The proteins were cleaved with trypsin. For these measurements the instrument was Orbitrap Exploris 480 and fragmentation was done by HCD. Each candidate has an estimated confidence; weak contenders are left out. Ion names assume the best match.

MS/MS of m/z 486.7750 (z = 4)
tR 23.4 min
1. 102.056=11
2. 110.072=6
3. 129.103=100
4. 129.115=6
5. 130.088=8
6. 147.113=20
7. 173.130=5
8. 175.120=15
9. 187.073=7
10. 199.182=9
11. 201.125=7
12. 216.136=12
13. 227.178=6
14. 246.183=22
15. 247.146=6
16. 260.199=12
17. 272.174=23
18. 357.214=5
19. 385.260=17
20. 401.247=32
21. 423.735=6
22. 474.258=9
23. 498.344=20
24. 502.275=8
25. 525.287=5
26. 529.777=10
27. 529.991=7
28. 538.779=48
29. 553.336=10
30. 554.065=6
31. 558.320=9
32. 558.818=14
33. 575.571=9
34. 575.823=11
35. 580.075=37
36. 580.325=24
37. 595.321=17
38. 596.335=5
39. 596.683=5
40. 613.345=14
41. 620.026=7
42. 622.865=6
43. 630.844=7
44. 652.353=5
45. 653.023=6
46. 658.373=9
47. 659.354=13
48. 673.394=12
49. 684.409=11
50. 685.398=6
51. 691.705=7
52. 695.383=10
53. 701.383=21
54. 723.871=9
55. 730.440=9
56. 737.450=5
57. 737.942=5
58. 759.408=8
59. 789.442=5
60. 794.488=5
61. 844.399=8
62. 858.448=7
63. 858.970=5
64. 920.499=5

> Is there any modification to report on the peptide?
No reportable modification.

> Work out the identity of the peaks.
538.779 → b(10)^2
272.174 → y(2)
498.344 → y(4)
385.260 → y(3)
595.321 → b(11)^2
175.120 → y(1)
659.354 → b(13)^2
684.409 → y(6)
102.056 → E immonium
529.777 → b(10)-18^2
723.871 → b(14)^2
474.258 → b(9)^2
630.844 → b(12)^2
129.115 → R immonium
423.735 → b(8)^2
110.072 → H immonium
789.442 → b(7)

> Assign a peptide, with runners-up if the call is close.
* VRPADLHGTEIAGEIIPR 99%

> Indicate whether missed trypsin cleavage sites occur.
None.

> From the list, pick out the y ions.
y1, y2, y3, y4 and y6.

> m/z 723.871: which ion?
m/z 723.871: b(14)^2, the first 14 residues (VRPADLHGTEIAGE), charge 2+.